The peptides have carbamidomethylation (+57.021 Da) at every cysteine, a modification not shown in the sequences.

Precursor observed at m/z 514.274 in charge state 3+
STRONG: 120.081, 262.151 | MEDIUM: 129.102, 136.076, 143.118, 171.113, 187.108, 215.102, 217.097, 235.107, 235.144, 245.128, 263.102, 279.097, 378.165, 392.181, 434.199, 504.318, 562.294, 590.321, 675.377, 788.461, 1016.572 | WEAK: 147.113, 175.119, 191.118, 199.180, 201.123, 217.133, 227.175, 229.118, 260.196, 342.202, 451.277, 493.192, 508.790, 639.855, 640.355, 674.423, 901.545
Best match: FDVYDLLLKGDSR (0.99)
Modifications: none
Monoisotopic mass: 1539.7933 Da
Intensity explained: 79%
Backbone bonds with an ion: 10 of 12
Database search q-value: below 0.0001
Residues the ladder does not order: F1-D2, G10-D11
Ion assignments: 120.081 Imm-F | 136.076 Imm-Y | 175.119 y1+ | 187.108 DV-CO internal | 199.180 LL-CO internal | 201.123 DL-CO internal | 215.102 DV internal | 227.175 LL internal | 229.118 DL internal | 235.107 a2+ | 262.151 y2+ | 263.102 b2+ | 279.097 YD internal | 342.202 DLL internal | 378.165 DVY internal | 392.181 YDL internal | 434.199 y4+ | 451.277 y8++ | 493.192 DVYD internal | 508.790 y9++ | 562.294 y5+ | 590.321 y10++ | 639.855 y11++ | 640.355 y11++ isotope | 675.377 y6+ | 788.461 y7+ | 901.545 y8+ | 1016.572 y9+

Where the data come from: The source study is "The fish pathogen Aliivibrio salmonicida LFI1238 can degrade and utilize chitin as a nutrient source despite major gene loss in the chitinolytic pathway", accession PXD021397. Taxonomy: Aliivibrio salmonicida LFI1238. Recorded for this sample: strain: LFI1238; medium: minimal medium with 1% beta-chitin as sole carbon source; time: mid-exponential phase. The peptides result from digestion with trypsin. Instrument: Q Exactive, HCD.